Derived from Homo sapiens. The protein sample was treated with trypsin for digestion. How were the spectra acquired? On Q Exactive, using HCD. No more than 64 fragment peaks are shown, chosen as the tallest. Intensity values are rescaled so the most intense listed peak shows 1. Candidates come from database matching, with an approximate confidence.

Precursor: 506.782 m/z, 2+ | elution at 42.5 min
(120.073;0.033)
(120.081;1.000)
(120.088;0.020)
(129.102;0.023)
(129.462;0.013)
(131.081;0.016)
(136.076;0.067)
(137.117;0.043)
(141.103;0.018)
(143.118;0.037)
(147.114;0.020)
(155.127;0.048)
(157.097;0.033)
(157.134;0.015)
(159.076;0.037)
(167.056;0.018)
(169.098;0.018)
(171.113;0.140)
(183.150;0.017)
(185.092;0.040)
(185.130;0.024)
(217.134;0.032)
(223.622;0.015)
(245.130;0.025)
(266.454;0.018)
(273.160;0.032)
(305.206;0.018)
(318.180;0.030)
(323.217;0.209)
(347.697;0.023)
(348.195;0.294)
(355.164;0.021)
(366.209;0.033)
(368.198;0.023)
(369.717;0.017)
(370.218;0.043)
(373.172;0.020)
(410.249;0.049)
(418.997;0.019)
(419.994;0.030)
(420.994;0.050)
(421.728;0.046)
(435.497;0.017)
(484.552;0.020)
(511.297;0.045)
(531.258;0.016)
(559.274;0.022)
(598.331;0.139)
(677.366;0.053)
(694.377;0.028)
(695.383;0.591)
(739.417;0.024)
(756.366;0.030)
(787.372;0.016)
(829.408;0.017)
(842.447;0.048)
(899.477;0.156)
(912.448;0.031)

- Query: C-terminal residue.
  Lysine, K.

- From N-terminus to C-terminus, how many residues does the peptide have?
  10 residues long.

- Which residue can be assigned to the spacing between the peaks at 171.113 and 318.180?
  Difference 147.067, in line with phenylalanine (F) (residue mass 147.068).

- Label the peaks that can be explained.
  [(155.127, "y1"), (323.217, "y3"), (410.249, "y4"), (511.297, "y5"), (598.331, "y6"), (695.383, "y7"), (348.195, "y7++"), (842.447, "y8"), (421.728, "y8++"), (899.477, "y9"), (171.113, "b2"), (318.180, "b3"), (137.117, "y1-H2O"), (305.206, "y3-H2O"), (677.366, "y7-H2O"), (143.118, "a2"), (141.103, "PA-CO internal"), (157.097, "PS-CO internal"), (169.098, "PA internal"), (185.092, "PS internal"), (217.134, "FP-CO internal"), (245.130, "FP internal"), (373.172, "PSTS internal"), (120.081, "F immonium")]

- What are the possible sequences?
  IGFPSTSPAK(+8)
Match confidence: very high, 99%

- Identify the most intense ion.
  m/z 120.081, ion F immonium, the immonium ion of phenylalanine.

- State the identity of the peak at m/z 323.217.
  That's y3 at m/z 323.217, in other words the last 3 residues (PAK), charge 1+.

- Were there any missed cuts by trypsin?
  There are none.